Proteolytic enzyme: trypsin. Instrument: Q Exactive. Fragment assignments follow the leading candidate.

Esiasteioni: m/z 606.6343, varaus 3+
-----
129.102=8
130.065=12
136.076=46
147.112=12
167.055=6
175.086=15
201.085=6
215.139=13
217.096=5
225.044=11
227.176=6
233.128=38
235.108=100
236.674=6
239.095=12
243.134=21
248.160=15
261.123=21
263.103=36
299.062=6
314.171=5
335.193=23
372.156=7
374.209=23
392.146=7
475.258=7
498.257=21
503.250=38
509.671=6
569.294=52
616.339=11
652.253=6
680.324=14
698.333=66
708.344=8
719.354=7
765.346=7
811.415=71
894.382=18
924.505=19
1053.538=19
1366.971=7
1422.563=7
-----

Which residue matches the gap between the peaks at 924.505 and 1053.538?
The interval measures 129.033 and matches glutamate (E), residue mass 129.043.

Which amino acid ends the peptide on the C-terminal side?
Lysine [K].

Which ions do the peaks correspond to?
y(1)+ +K 147.112, y(2)+ +T 248.160, y(3)+ +S 335.193, y(4)+ +Y 498.257, y(5)+ +A 569.294, y(6)+ +E 698.333, y(7)+ +L 811.415, y(8)+ +I 924.505, y(9)+ +E 1053.538, b(2)+ +DF 263.103, b(3)+ +E 392.146, b(5)+ +PY 652.253, b(6)+ +L 765.346, b(7)+ +E 894.382, y(1)-H2O+ 129.102, y(6)-H2O+ 680.324, a(2)+ 235.108, int(EA) 201.085, int(LE-CO) 215.139, int(IL) 227.176, int(PY-CO) 233.128, int(LE) 243.134, int(PY) 261.123, int(LEA) 314.171, int(PYL) 374.209, int(EPYL) 503.250, imm Y 136.076

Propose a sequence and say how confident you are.
DFEPYLEILEAYSTK, confident

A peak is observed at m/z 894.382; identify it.
The annotation at m/z 894.382 is b(7)+, which stands for the first 7 residues (DFEPYLE), charge 1+.

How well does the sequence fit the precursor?
Theoretical m/z = 606.6330, thus error = +2.2 ppm.